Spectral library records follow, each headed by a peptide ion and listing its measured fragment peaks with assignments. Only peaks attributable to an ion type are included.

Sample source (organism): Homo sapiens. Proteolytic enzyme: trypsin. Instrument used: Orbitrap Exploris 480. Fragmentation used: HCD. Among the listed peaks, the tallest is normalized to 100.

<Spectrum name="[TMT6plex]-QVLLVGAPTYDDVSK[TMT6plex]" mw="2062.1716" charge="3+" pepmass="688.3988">
<mzs>136.076 157.098 171.113 181.097 199.108 230.170 358.228 376.276 394.123 429.301 457.297 463.307 477.197 562.378 570.380 592.227 677.400 683.464 782.539 792.425 839.559 882.592 910.588 955.497 1056.544 1057.548 1153.596 1154.605</mzs>
<intensities>43 5 20 19 24 64 19 61 10 5 39 100 9 32 73 11 30 91 31 29 44 6 29 16 12 13 11 13</intensities>
<assignment>"immonium Y" "internal VG" "internal PT-28" "internal PT-18" "internal PT" "intact tag" "b1" "y1" "internal YDD" "a2" "b2" "y2" "internal PTYD" "y3" "b3" "internal PTYDD" "y4" "b4" "b5" "y5" "b6" "a7" "b7" "y6" "y7" "y7 13C" "y8" "y8 13C"</assignment>
</Spectrum>
How sure: high, 99%

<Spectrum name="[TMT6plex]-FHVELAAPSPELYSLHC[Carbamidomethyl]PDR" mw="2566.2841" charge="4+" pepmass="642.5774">
<mzs>110.071 112.086 120.081 136.076 141.102 157.097 169.098 175.119 185.092 199.108 227.103 230.170 257.653 307.187 340.185 371.707 377.234 387.200 411.184 428.249 463.770 486.304 499.286 514.297 547.234 613.370 684.287 693.826 742.411 797.371 884.406 926.518 997.573 1047.469 1160.539 1386.652</mzs>
<intensities>72 8 87 39 11 18 9 44 17 16 35 74 18 29 20 100 19 20 11 50 19 13 10 98 27 18 26 17 36 18 30 20 17 29 27 17</intensities>
<assignment>"immonium H" "immonium R-17" "immonium F" "immonium Y" "internal AP-28" "internal PS-28" "internal AP" "y1" "internal PS" "internal PE-28" "internal PE" "intact tag" "b2^2" "b3^2" "internal PEL" "b4^2" "b1" "y3" "internal LHC[Carbamidomethyl]" "b5^2" "b6^2" "a2" "b7^2" "b2" "y4" "b3" "y5" "y11^2" "b4" "y6" "y7" "b6" "b7" "y8" "y9" "y11"</assignment>
</Spectrum>
How sure: high, 99%

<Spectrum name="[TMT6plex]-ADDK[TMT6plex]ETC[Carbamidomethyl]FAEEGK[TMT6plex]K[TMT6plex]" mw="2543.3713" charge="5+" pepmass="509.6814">
<mzs>120.081 133.043 230.170 376.275 395.781 416.233 444.763 451.297 460.302 487.304 515.817 524.823 531.260 550.803 559.809 560.341 630.816 633.876 639.823 713.360 748.875</mzs>
<intensities>100 26 45 20 32 12 54 6 41 5 19 87 18 36 36 72 7 26 49 17 4</intensities>
<assignment>"immonium F" "immonium C(cam)" "intact tag" "y1" "y3^2" "b2" "b4^2" "y4-18^2" "y4^2" "internal K[TMT6plex]E" "y5-18^2" "y5^2" "b3" "b6-18^2" "b6^2" "y6^2" "b7-18^2" "y7^2" "b7^2" "b8^2" "b9^2"</assignment>
</Spectrum>
How sure: high, 98%

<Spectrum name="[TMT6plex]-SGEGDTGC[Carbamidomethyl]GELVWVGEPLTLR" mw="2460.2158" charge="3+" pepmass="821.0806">
<mzs>133.043 158.094 159.091 175.118 183.150 187.071 211.143 215.139 218.058 230.170 243.135 258.159 284.125 286.153 288.204 312.193 317.201 347.102 372.226 389.253 503.265 582.365 599.387 675.312 728.420 776.365 785.449 833.376 884.521 965.413 993.420 1050.428 1070.597 1071.598 1151.484 1169.679 1179.484 1264.573 1292.560 1391.646</mzs>
<intensities>15 6 68 31 6 27 7 10 7 66 7 16 10 10 7 10 11 8 7 6 14 13 67 52 11 26 100 38 47 12 25 27 55 68 8 13 80 9 27 12</intensities>
<assignment>"immonium C(cam)" "y1-17" "immonium W" "y1" "internal PL-28" "internal GE" "internal PL" "internal LT" "internal GC[Carbamidomethyl]" "intact tag" "internal EL" "internal VW-28" "internal GEP" "internal VW" "y2" "internal PLT" "b1" "internal C[Carbamidomethyl]GE" "y3-17" "y3" "b3" "y5-17" "y5" "b5" "y6" "b6" "y7" "b7" "y8" "a8" "b8" "b9" "y9" "y9 13C" "a10" "y10" "b10" "a11" "b11" "b12"</assignment>
</Spectrum>
How sure: high, 99%

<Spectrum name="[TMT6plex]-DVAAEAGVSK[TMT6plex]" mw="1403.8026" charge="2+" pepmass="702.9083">
<mzs>230.170 345.197 376.274 416.272 444.265 463.306 487.310 515.302 562.374 586.338 619.402 715.379 786.417 819.478 843.446 890.515 942.502 961.551</mzs>
<intensities>100 67 28 19 33 30 4 34 5 21 20 24 9 8 7 9 4 8</intensities>
<assignment>"intact tag" "b1" "y1" "a2" "b2" "y2" "a3" "b3" "y3" "b4" "y4" "b5" "b6" "y6" "b7" "y7" "b8" "y8"</assignment>
</Spectrum>
How sure: high, 99%

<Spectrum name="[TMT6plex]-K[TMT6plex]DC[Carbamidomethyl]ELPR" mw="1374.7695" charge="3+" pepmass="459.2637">
<mzs>112.087 158.092 175.119 230.171 255.145 272.173 351.730 385.254 431.746 496.268 514.298 552.808 674.328 674.459 789.353</mzs>
<intensities>16 20 87 41 42 21 40 22 30 100 4 21 52 5 17</intensities>
<assignment>"immonium R-17" "y1-17" "y1" "intact tag" "y2-17" "y2" "b2^2" "y3" "b3^2" "b4^2" "y4" "b5^2" "y5" "a2" "y6"</assignment>
</Spectrum>
How sure: high, 99%